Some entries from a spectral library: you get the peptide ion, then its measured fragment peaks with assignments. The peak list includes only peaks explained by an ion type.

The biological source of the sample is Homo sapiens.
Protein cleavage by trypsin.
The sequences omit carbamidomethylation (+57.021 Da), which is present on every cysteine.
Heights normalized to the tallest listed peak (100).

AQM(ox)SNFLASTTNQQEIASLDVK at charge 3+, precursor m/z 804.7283
183.08=20 <b_2-NH3>
200.10=25 <b_2>
246.18=72 <y_2>
347.14=23 <b_3>
349.11=14 <int(M(ox)SN)>
361.21=32 <y_3>
387.18=15 <int(ASLD)>
474.29=25 <y_4>
496.18=14 <int(M(ox)SNF)>
561.32=47 <y_5>
632.36=100 <y_6>
677.27=16 <b_6-H2O>
695.28=47 <b_6>
745.45=56 <y_7>
791.34=14 <b_7-NH3>
808.36=19 <b_7>
856.47=21 <y_8-H2O>
874.48=66 <y_8>
879.40=25 <b_8>
985.52=32 <y_9-NH3>
1002.54=53 <y_9>
1113.57=16 <y_10-NH3>
1130.60=20 <y_10>
1244.64=31 <y_11>
1328.66=16 <y_12-NH3>
1345.70=21 <y_12>
Est. probability: 99%